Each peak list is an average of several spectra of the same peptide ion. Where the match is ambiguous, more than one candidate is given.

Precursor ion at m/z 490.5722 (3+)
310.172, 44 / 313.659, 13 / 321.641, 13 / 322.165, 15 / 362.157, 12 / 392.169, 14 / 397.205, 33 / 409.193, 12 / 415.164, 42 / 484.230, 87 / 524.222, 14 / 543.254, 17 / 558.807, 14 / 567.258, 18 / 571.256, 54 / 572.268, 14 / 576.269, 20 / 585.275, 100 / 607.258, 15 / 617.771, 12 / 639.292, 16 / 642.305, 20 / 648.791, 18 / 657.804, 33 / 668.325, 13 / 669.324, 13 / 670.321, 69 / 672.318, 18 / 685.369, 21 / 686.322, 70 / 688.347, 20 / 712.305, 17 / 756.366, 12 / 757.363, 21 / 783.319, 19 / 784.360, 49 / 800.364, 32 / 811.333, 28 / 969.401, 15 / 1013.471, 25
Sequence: GVYHNVNTTSSYK (prob. 0.99)
Modified residues: none; Bond coverage: 8 of 12; Residues whose order the peaks leave open: G1-H4, Y12-K13
Matched peaks: [(310.172, "y2"), (392.169, "y7-NH3²⁺"), (397.205, "y3"), (415.164, "YHN internal"), (484.230, "y4"), (543.254, "a5"), (567.258, "y5-H2O"), (571.256, "b5"), (572.268, "b5 iso1"), (585.275, "y5"), (648.791, "y11-NH3²⁺"), (668.325, "y6-H2O"), (670.321, "b6"), (686.322, "y6"), (756.366, "a7"), (784.360, "b7"), (800.364, "y7"), (1013.471, "y9")]

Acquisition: The sample derives from Zea mays. MS/MS fragmentation: CID.